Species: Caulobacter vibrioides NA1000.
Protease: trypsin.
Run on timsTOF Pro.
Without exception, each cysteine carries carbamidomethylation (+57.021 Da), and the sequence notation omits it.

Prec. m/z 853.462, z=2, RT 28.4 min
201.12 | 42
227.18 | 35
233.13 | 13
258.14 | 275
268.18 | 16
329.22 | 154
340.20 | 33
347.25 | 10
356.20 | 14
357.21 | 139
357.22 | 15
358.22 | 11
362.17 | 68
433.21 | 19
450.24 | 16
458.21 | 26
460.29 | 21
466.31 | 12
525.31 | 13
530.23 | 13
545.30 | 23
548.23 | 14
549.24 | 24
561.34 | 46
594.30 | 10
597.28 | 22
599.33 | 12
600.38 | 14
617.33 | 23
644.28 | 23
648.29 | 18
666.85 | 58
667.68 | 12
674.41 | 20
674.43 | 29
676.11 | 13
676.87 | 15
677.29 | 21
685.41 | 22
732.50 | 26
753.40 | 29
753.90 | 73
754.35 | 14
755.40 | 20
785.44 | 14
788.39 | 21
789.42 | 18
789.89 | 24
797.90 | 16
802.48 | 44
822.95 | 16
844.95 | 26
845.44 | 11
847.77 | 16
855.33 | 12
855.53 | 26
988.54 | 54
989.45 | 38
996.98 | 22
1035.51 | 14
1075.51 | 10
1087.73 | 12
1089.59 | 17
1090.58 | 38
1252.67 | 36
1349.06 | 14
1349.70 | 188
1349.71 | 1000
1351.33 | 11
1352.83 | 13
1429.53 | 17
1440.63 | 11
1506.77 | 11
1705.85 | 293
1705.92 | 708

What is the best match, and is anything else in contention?
1. TVGVPYTADQITNAKK (prob. 99%)

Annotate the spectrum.
mz,ion
201.12,b2
258.14,b3
329.22,y3-NH3
357.21,b4
362.17,internal PYT
433.21,internal PYTA
460.29,y4
545.30,y10^2
561.34,y5
599.33,b6-H2O
617.33,b6
666.85,y12-NH3^2
674.43,y6
753.40,y14^2
785.44,y7-NH3
789.42,b8
802.48,y7
844.95,precursor-NH3^2
988.54,y9
1089.59,y10
1252.67,y11
1349.70,y12
1705.92,precursor

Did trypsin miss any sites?
Number missed: 1, directly after K15.